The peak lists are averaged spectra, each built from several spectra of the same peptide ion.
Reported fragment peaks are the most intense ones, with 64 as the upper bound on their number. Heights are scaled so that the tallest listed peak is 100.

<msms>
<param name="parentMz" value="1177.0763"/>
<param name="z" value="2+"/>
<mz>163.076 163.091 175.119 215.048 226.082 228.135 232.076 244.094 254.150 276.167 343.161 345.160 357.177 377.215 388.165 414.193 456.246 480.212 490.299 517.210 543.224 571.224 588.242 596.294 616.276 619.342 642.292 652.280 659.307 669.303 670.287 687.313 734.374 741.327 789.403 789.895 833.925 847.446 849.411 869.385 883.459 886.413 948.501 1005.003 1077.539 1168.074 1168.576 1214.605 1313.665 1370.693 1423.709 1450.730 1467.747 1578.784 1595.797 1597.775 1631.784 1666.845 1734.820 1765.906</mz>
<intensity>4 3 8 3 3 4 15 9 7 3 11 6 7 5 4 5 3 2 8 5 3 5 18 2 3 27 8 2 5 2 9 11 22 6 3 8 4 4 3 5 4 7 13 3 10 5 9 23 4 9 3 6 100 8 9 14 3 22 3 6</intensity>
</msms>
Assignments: y1 +R at 175.12; y2 +T at 276.17; y3 +T at 377.22; y4 +L at 490.30; y5 +E at 619.34; y6 +D at 734.37; y7 +L at 847.45; y8 +T at 948.50; y9 +E at 1077.54; y10 +H at 1214.61; y11 +V at 1313.67; y12 +G at 1370.69; y13 +P at 1467.75; y14 +Q at 1595.80; y15 +A at 1666.85; y15^2 at 833.93; y16 +V at 1765.91; y16^2 at 883.46; y18^2 +NE at 1005.00; b2 +AC(cam) at 232.08; b3 +L at 345.16; b5 +NE at 588.24; b6 +V at 687.31; b8 +AQ at 886.41; b16 at 1734.82; y13-17 at 1450.73; y14-17 at 1578.78; y14-18^2 at 789.40; y14-17^2 at 789.90; b5-17 at 571.22; b6-18 at 669.30; b6-17 at 670.29; b7-17 at 741.33; b8-17 at 869.39; precursor-18^2 at 1168.07; int. NE-18 at 226.08; int. LN at 228.14; int. NE at 244.09; int. PGV at 254.15; int. NEV at 343.16; int. LNE at 357.18; int. C(cam)LN at 388.17; int. NEVA at 414.19; int. LNEV at 456.25; int. C(cam)LNE at 517.21; precursor-18^2 isotope at 1168.58
Potential peptides:
1. AC(cam)LNEVAQPGVHETLDELTTR (99%)
Modifications: carbamidomethylation on C2; Monoisotopic mass: 2352.1380 Da; Share of listed intensity explained: 89%; Backbone bonds with an ion: 18 of 20; Taxon: Escherichia coli

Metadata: The specimen is from Escherichia coli. Tandem mass spectra were obtained by HCD.